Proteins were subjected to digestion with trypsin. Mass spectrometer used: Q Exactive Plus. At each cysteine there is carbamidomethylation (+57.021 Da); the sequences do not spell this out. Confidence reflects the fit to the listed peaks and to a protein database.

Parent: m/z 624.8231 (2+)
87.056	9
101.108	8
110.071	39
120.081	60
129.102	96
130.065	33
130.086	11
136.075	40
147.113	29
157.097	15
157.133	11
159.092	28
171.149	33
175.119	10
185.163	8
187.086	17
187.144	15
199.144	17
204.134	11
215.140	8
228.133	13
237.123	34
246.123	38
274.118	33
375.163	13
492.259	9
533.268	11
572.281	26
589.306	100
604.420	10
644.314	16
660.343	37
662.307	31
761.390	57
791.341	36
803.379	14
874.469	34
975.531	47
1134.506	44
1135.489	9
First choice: SWTLTAPPGYR
Conf.: almost certain, 99%
Mods: none
Monoisotopic mass: 1247.6299 Da
Precursor mass error: +1.4 ppm
Share of listed intensity explained: 45%
Backbone bonds with an ion: 7 of 10
Measured neutral mass: 1247.632 Da
Order not shown by the fragments: S1-W2, P8-Y10
Interpreted peaks:
m/z 136.075: imm Y
m/z 159.092: imm W
m/z 175.119: y1
m/z 187.144: int(TL-CO)
m/z 215.140: int(TL)
m/z 246.123: a2
m/z 274.118: b2
m/z 375.163: b3
m/z 492.259: y4
m/z 572.281: y5-NH3
m/z 589.306: b5
m/z 660.343: b6
m/z 761.390: y7
m/z 874.469: y8
m/z 975.531: y9